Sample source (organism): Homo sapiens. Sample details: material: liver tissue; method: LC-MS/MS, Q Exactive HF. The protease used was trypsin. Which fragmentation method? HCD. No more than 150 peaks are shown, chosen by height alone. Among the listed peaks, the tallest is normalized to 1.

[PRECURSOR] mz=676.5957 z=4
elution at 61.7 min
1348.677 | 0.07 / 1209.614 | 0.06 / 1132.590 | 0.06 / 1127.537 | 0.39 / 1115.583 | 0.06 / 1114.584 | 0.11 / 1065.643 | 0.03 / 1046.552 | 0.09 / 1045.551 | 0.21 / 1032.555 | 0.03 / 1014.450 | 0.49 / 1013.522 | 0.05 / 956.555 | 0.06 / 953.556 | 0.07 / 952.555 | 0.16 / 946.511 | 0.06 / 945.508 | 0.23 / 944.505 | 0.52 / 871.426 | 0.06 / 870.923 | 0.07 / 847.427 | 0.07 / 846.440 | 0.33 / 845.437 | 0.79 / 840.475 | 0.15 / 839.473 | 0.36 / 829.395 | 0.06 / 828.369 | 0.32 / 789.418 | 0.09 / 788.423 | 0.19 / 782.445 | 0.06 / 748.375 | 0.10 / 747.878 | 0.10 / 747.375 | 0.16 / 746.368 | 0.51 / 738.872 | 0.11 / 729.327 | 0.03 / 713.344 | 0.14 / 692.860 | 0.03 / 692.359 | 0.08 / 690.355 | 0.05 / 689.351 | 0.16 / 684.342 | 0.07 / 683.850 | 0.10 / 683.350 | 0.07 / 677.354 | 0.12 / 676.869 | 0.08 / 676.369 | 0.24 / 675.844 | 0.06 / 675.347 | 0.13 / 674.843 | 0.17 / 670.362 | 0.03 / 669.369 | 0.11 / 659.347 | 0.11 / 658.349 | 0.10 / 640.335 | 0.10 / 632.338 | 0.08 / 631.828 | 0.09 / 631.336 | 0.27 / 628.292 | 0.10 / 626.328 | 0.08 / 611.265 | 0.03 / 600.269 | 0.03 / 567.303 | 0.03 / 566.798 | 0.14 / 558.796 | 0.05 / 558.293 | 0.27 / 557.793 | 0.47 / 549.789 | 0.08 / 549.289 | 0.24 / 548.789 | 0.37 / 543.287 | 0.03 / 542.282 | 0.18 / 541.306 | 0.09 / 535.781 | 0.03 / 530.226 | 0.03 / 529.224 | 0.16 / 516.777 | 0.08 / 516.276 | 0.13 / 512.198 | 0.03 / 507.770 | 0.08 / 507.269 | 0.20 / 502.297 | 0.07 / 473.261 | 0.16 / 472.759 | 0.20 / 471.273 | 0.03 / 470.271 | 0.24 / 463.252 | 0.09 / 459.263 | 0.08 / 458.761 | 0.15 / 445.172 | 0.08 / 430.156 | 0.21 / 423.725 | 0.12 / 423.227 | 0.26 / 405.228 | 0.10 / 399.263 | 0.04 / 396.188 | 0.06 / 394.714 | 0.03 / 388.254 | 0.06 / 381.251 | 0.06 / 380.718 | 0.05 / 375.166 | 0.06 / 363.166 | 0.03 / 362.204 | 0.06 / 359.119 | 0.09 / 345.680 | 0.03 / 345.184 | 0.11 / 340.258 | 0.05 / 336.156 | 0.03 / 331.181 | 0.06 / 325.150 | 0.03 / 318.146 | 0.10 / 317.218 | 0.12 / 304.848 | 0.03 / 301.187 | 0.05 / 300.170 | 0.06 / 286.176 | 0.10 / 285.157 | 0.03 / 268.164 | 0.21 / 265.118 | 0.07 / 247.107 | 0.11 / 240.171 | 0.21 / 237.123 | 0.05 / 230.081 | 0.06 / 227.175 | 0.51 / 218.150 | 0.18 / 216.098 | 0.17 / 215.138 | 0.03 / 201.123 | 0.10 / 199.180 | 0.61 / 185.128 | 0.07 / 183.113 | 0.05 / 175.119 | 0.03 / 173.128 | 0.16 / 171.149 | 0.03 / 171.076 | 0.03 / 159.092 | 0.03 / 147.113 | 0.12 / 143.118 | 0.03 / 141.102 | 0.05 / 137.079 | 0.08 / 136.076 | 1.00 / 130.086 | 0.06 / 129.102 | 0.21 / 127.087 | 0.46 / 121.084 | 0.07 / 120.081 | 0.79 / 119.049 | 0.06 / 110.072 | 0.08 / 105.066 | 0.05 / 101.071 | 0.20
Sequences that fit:
1. [Acetyl]-PIHHFLGTSTFSQYTVVDENAVAK (prob. 90%)
Modified residues: acetylation on the N-terminus
Monoisotopic mass: 2702.3340 Da
Error: +7.3 ppm
Source protein: All-trans-retinol dehydrogenase [NAD(+)] ADH1B (ADH1B, P00325)
Neutral mass: 2702.354 Da
Order not fixed by the main ion series: P1-S12, Q13-Y14
Matched peaks: 147.113 y1, 218.150 y2, 317.218 y3, 388.254 y4, 502.297 y5, 631.336 y6, 746.368 y7, 845.437 y8, 423.227 y8 2+, 944.505 y9, 472.759 y9 2+, 1045.551 y10, 684.342 b12 2+, 829.395 b22 3+, 129.102 y1-H2O, 130.086 y1-NH3, 201.123 y2-NH3, 870.923 y16-H2O 2+, 285.157 internal NAV, 318.146 internal STF-H2O, 336.156 internal STF, 359.119 internal DEN, 363.166 internal FSQ, 430.156 internal DENA, 463.252 internal YTVV, 101.071 immonium Q, 110.072 immonium H, 120.081 immonium F, 136.076 immonium Y, 121.084 immonium F isotope, 137.079 immonium Y isotope, 423.725 y8 2+ isotope, 473.261 y9 2+ isotope, 632.338 y6 isotope, 747.375 y7 isotope, 748.375 y7 2nd isotope, 846.440 y8 isotope, 871.426 y16-H2O 2+ isotope, 945.508 y9 isotope, 946.511 y9 2nd isotope, 1046.552 y10 isotope